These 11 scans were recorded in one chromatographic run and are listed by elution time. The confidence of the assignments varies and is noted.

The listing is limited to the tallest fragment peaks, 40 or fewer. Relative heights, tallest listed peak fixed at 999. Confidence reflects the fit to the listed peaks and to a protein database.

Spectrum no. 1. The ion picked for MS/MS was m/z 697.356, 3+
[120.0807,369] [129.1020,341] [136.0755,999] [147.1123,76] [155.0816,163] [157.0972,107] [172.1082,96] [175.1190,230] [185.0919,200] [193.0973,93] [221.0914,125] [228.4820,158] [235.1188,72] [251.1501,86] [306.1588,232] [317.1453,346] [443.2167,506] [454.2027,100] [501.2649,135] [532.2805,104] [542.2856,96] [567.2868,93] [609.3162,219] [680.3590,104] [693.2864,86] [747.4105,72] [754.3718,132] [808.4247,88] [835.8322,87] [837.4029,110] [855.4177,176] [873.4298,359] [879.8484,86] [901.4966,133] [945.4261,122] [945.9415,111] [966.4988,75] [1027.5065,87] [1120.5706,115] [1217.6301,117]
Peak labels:
y3 317.15
y4 454.20
y5 567.29
y7 808.42
y9 966.50
y10²⁺ 532.28
y11 1120.57
y12 1217.63
y12²⁺ 609.32
b3²⁺ 157.10
b5 501.26
b9 873.43
b11 1027.51
y17-NH3²⁺ 837.40
b8-H2O 754.37
b9-H2O 855.42
Proposed peptide: KPSSTPSSTPGPSAQIIHPSN (near certain)

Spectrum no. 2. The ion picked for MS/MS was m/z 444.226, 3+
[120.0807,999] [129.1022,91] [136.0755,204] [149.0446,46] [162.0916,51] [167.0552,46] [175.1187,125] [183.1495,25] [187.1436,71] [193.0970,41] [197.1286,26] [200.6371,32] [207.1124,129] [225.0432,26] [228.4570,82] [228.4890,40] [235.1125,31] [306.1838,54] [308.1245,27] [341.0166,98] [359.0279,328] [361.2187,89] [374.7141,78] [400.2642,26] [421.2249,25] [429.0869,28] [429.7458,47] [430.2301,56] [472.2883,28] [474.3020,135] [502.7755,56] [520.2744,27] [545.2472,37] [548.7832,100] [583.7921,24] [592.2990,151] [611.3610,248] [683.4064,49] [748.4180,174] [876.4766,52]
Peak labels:
y1 175.12
y3 361.22
y4 474.30
y5 611.36
y5²⁺ 306.18
y6 748.42
y6²⁺ 374.71
y7 876.48
y8²⁺ 520.27
y9²⁺ 548.78
y10²⁺ 592.30
y7-NH3²⁺ 430.23
y10-NH3²⁺ 583.79
a2 207.11
internal-SGY 308.12
Imm-F 120.08
Imm-Y 136.08
Proposed peptide: FSGYQHHLSVR (near certain)

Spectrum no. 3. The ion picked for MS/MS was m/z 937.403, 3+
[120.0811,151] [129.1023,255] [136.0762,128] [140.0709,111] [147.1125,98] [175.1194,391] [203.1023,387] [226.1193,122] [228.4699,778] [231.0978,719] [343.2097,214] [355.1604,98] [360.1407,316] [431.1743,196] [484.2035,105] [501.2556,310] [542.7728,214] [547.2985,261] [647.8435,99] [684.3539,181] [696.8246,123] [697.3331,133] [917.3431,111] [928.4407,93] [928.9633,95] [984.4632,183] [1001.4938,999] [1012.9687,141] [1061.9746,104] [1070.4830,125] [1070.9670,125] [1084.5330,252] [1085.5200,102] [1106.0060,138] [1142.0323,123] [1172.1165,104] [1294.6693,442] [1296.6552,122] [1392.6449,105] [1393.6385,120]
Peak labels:
y1 175.12
y3 343.21
y5 547.30
y6 684.35
y9 1001.49
y9²⁺ 501.26
y12 1392.64
y12²⁺ 696.82
y20²⁺ 1061.97
b2 231.10
b3 360.14
b4 431.17
y9-NH3 984.46
y10-H3PO4 1084.53
y10-H3PO4²⁺ 542.77
y12-H3PO4 1294.67
y12-H3PO4²⁺ 647.84
y20-H3PO4²⁺ 1012.97
y21-H3PO4²⁺ 1070.48
y22-H3PO4²⁺ 1106.01
b5-H2O 484.20
a2 203.10
Imm-F 120.08
Imm-Y 136.08
y12+i 1393.64
Proposed peptide: TEEAAADGGGGMQNEPLT[Phospho]PGYHGFPAR (near certain)

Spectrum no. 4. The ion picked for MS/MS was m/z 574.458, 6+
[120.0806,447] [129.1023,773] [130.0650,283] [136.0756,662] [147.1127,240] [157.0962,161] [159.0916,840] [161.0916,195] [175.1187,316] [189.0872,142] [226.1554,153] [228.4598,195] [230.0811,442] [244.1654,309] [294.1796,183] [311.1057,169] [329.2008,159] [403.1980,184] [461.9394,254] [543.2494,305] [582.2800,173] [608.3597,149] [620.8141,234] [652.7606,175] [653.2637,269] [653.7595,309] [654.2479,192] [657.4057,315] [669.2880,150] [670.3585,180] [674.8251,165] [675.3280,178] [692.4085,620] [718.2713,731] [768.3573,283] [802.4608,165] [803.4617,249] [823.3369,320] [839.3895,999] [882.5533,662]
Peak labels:
y1 175.12
y6 657.41
y6²⁺ 329.20
y8 882.55
y11²⁺ 608.36
y13²⁺ 692.41
y13³⁺ 461.94
b12²⁺ 653.76
b13²⁺ 718.27
b15²⁺ 823.34
b13-H3PO4²⁺ 669.29
internal-PASF 403.20
Imm-F 120.08
Proposed peptide: RHDSS[Phospho]GSGHSAFEPLVASGVPASFVPKPGSLKR (long shot); else RHDS[Phospho]SGSGHSAFEPLVASGVPASFVPKPGSLKR (long shot); else RHDSSGS[Phospho]GHSAFEPLVASGVPASFVPKPGSLKR (long shot); else RHDSSGSGHS[Phospho]AFEPLVASGVPASFVPKPGSLKR (long shot)

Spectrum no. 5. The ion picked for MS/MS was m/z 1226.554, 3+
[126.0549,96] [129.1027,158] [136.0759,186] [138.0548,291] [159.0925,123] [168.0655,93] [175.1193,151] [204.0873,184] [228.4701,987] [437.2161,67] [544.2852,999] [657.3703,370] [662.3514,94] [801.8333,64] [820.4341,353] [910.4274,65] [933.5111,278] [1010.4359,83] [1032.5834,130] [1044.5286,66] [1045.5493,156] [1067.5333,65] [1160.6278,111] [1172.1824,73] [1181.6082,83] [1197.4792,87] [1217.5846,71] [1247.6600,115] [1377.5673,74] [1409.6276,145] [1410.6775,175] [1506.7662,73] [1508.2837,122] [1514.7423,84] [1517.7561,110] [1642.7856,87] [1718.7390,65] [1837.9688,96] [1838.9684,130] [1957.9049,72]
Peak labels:
y1 175.12
y5 544.29
y6 657.37
y7 820.43
y8 933.51
y9 1032.58
y10 1160.63
y11 1247.66
y14 1642.79
y16 1957.90
b13 1377.57
b16 1718.74
y24-H2O²⁺ 1409.63
b12-NH3 1197.48
b15-NH3²⁺ 801.83
internal-HGEL 437.22
Imm-Y 136.08
Imm-W 159.09
Proposed peptide: QGMSHGELSSEAYNQVWEECYSQVLYLPGQSR with an M+2 precursor (very likely)

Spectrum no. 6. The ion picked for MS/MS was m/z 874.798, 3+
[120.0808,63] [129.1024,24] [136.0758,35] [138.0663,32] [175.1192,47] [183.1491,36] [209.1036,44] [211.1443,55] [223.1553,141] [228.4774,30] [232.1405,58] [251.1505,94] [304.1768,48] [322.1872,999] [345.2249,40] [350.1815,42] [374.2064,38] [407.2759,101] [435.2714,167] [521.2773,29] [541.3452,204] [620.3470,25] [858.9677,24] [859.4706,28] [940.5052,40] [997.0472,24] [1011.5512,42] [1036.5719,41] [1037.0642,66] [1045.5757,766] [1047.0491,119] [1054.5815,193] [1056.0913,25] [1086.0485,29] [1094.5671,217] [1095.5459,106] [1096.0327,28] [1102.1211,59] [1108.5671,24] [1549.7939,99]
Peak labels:
y1 175.12
y2 232.14
y3 345.22
y5 541.35
y9 1108.57
y18²⁺ 1094.57
b3 322.19
b4 435.27
b11²⁺ 620.35
y15-H3PO4²⁺ 858.97
y16-H3PO4²⁺ 940.51
y17-H3PO4²⁺ 997.05
y18-H3PO4²⁺ 1045.58
y18-NH3²⁺ 1086.05
y19-H3PO4²⁺ 1102.12
b3-H2O 304.18
a4 407.28
internal-IP-CO 183.15
internal-AH 209.10
internal-IP 211.14
internal-HI-CO 223.16
internal-HI 251.15
internal-PLY 374.21
internal-PLYF 521.28
Imm-F 120.08
Imm-Y 136.08
y15-H3PO4²⁺+i 859.47
Proposed peptide: IAHIPLYFVNAQFPRFS[Phospho]PVLGR (very likely)

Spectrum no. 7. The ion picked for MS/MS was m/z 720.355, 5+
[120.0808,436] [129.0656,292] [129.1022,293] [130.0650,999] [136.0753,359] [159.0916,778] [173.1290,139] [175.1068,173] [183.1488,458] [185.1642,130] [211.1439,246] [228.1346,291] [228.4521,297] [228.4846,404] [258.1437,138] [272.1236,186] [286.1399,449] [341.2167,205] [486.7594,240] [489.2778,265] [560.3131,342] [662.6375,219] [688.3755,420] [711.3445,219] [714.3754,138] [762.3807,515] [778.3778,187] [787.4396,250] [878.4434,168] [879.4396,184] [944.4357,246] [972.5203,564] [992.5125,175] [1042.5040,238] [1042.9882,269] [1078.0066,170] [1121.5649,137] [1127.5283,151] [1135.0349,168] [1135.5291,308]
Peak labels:
y7 762.38
y9 972.52
y9²⁺ 486.76
b15²⁺ 944.44
b17²⁺ 1042.50
b18²⁺ 1078.01
b19²⁺ 1135.03
y1-H2O 129.10
Imm-F 120.08
Imm-Y 136.08
Imm-W 159.09
b19²⁺+i 1135.53
Proposed peptide: SKDFRDYLM[Oxidation]STHFWGPVANWGLPIAAINDMK with an M+1 precursor (toss-up)

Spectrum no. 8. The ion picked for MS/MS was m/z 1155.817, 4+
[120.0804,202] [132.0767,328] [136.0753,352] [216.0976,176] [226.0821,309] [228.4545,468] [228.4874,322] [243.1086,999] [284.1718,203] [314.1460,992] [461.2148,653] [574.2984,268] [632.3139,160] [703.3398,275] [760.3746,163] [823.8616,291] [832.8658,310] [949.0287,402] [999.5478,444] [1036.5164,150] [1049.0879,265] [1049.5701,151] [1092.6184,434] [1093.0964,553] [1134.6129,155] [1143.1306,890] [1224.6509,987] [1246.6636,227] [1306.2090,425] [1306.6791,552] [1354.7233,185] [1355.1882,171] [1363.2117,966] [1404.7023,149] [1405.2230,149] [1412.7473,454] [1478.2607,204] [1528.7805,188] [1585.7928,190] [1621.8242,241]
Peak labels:
y2 284.17
y5 632.31
y6 760.37
y8 1036.52
y10 1246.66
y16²⁺ 949.03
y17²⁺ 999.55
y18²⁺ 1049.09
y20²⁺ 1143.13
y21²⁺ 1224.65
y23²⁺ 1363.21
y24²⁺ 1412.75
y25²⁺ 1478.26
y26²⁺ 1528.78
y27²⁺ 1585.79
b2 243.11
b3 314.15
b4 461.21
b5 574.30
b6 703.34
y20-NH3²⁺ 1134.61
b2-NH3 226.08
internal-NT 216.10
Imm-F 120.08
Imm-Y 136.08
Proposed peptide: NQAFIEMNTEEAANTMVNYYTSVTPVLRGQPIYIQFSNHK with an M+1 precursor (near certain)

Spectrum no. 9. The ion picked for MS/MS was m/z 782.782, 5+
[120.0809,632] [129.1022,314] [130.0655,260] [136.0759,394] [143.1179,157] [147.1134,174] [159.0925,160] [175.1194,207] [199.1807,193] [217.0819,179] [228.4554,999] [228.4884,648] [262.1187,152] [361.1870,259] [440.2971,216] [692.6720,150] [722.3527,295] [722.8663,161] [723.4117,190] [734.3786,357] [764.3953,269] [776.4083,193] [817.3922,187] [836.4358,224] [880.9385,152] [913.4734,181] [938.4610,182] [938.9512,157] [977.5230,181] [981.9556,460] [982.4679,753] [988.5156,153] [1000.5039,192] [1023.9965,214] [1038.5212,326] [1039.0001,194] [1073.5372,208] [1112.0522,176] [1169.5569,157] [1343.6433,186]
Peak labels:
y1 175.12
y6 836.44
y13²⁺ 722.35
y16²⁺ 880.94
y17²⁺ 938.46
y18²⁺ 981.96
y19²⁺ 1038.52
y19³⁺ 692.67
y20²⁺ 1112.05
b4 440.30
b8 913.47
b9 1000.50
b12 1343.64
Imm-F 120.08
Imm-Y 136.08
Imm-W 159.09
Proposed peptide: LRGLPWSCSVEDVQNFLSDCTIHDGAAGVHFIYTR with an M+3 precursor (very likely); else LRGLPWSCSVEDVQN[Deamidated]FLSDCTIHDGAAGVHFIYTR with an M+2 precursor (long shot)

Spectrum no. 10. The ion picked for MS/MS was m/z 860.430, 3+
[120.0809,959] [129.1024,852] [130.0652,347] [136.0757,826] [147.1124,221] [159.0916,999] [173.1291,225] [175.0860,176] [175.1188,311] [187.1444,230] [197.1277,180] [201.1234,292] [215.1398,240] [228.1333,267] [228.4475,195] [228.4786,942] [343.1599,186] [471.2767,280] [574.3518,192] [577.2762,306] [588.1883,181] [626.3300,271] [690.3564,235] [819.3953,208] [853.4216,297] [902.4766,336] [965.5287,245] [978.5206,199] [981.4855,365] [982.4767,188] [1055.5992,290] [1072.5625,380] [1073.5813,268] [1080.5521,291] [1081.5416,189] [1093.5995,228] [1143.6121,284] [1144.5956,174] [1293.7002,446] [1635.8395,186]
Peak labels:
y1 147.11
y5 626.33
y7 902.48
y9 1072.56
y10 1143.61
y19²⁺ 1081.54
y1-H2O 129.10
internal-VNE 343.16
Imm-F 120.08
Imm-Y 136.08
Proposed peptide: SDLTNSIEFGEELAGIYLHVNEK with an M+1 precursor (very likely)

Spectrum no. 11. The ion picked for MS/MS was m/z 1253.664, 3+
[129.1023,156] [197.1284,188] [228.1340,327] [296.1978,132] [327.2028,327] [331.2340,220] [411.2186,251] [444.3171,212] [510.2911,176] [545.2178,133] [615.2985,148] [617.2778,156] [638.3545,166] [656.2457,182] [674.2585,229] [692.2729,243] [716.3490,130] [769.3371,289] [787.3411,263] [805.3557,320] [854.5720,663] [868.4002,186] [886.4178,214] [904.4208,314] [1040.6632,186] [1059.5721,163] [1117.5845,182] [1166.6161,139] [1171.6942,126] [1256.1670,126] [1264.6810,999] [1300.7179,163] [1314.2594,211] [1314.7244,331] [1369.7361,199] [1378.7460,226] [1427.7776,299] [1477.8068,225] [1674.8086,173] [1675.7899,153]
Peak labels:
y3 331.23
y4 444.32
y8 854.57
y10 1171.69
y11 1300.72
y18²⁺ 1059.57
y20²⁺ 1166.62
y22²⁺ 1264.68
y25²⁺ 1427.78
b7 692.27
b8 805.36
b9 904.42
y1-H2O 129.10
y22-NH3²⁺ 1256.17
y24-NH3²⁺ 1369.74
b6-H2O 545.22
b7-H2O 674.26
b8-H2O 787.34
b9-H2O 886.42
internal-VP 197.13
internal-VQ 228.13
internal-VPV 296.20
internal-VVQ 327.20
internal-PVVDV 510.29
Proposed peptide: STTSGEELVVQVPVVDVQSNNFKEMWPSLLLAIK with an M+1 precursor (very likely)

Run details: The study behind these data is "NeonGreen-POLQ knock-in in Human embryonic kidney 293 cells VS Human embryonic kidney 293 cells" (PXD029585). Material from Homo sapiens was analysed. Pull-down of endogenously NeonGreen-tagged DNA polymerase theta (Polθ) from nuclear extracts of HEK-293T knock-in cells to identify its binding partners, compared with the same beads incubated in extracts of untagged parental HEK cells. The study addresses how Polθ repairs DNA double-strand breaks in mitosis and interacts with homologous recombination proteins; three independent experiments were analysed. Conditions of this sample: strain: HEK-293T; material: nuclear extract; extract: mNeonGreen-Trap immunoprecipitation. Protein digestion was performed with trypsin. Instrument and fragmentation method: Orbitrap Exploris 480, HCD.